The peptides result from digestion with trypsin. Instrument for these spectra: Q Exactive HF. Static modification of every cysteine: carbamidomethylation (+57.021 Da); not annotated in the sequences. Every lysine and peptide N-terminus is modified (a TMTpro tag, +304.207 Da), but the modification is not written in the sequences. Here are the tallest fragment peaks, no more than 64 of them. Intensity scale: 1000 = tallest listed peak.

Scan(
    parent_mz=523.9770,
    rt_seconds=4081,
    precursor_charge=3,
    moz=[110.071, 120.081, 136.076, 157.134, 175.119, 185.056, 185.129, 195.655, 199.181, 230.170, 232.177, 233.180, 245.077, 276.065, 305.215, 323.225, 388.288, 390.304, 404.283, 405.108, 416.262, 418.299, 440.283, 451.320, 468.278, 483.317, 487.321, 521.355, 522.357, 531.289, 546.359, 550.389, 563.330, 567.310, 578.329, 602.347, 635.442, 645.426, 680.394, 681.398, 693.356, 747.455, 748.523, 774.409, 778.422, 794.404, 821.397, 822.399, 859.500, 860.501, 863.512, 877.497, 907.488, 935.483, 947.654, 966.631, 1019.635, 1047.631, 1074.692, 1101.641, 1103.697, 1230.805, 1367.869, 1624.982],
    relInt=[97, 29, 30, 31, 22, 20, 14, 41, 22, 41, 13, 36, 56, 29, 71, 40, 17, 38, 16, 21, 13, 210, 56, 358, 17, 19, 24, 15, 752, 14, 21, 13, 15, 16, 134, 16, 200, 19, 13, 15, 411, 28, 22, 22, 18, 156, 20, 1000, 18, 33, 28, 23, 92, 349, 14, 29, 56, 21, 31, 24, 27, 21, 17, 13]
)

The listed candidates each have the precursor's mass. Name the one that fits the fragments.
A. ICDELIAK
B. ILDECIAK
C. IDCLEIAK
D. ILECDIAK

The answer is ICDELIAK, option A.

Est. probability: 0.99
Fragment matches:
- internal-IA-CO, 157.134
- internal-IA, 185.129
- internal-DE, 245.077
- internal-CD, 276.065
- intact tag, 305.215
- a1, 390.304
- internal-CDE, 405.108
- b1, 418.299
- y1, 451.320
- y2, 522.357
- b2, 578.329
- y3, 635.442
- b3, 693.356
- y4, 748.523
- a4, 794.404
- b4, 822.399
- a5, 907.488
- b5, 935.483